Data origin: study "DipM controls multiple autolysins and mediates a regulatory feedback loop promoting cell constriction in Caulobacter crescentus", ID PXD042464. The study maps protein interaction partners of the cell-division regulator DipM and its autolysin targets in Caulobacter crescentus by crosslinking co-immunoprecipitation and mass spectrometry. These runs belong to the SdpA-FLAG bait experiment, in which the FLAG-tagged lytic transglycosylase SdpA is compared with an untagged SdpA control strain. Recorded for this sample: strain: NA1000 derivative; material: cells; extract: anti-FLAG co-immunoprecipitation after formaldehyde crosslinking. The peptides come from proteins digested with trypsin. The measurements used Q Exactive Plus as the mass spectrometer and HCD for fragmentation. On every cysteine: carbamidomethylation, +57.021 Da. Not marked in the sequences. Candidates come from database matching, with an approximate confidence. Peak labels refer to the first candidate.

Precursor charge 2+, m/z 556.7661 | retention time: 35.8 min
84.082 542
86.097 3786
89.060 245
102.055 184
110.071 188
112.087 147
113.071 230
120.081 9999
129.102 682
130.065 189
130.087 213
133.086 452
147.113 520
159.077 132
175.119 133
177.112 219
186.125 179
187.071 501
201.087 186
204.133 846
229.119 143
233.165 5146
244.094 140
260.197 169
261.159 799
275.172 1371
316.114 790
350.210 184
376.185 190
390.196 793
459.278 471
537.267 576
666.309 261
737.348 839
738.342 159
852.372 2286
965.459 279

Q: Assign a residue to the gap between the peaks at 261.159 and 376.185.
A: The residue matching the gap of 115.026 is aspartate (D), residue mass 115.027.

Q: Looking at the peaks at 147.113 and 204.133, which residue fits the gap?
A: Gap 57.020: glycine (G), residue mass 57.021.

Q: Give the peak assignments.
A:
K-NH3 immonium	84.082
L/I immonium	86.097
E immonium	102.055
F immonium	120.081
y1-H2O	129.102
y1-NH3	130.087
y1	147.113
internal DA-CO	159.077
y2-H2O	186.125
internal DA	187.071
internal AE	201.087
y2	204.133
internal LD	229.119
a2	233.165
internal DAG	244.094
b2	261.159
y3	275.172
internal DAE	316.114
b3	376.185
y4	390.196
y5	537.267
y6	666.309
y7	737.348
y8	852.372
y9	965.459

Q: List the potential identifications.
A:
  FLDAEFDAGK, very strong, 99%

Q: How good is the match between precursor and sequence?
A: Against the calculated m/z of 556.7666, the error is -0.8 ppm.

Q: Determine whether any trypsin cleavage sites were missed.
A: Missed sites: 0.

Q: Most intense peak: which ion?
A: m/z 120.081: F immonium, the immonium ion of phenylalanine.